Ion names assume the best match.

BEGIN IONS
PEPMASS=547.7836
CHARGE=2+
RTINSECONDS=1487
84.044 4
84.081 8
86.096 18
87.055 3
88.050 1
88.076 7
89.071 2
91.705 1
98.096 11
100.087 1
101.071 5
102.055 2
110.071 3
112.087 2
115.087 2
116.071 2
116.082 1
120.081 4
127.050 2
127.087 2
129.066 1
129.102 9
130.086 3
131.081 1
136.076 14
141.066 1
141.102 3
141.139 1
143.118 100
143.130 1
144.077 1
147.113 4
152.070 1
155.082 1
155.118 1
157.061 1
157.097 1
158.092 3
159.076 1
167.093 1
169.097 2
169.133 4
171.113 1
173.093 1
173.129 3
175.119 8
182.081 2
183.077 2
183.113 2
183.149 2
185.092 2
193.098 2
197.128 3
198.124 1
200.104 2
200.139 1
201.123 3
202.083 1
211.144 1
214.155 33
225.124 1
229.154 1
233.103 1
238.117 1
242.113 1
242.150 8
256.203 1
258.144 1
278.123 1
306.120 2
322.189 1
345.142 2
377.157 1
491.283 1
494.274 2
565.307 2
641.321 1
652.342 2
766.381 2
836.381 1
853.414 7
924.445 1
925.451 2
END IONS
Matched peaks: 143.118: a1; 214.155: a2; 86.096: imm L/I; 175.119: y1; 242.150: b2; 853.414: y8; 120.081: imm F; 87.055: imm N; 158.092: y1-NH3; 494.274: y4; 652.342: y6; 766.381: y7; 565.307: y5; 112.087: imm R-NH3; 141.066: int AS-H2O; 155.082: int AT-H2O; 836.381: y8-NH3; 202.083: int SN; 924.445: y9; 131.081: int AS-CO; 159.076: int AS; 171.113: b1; 322.189: y2; 173.093: int AT
Candidates, best first:
1. (cam)-IASNSATAFR (moderate)

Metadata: Enzyme: trypsin. Fragmentation | HCD.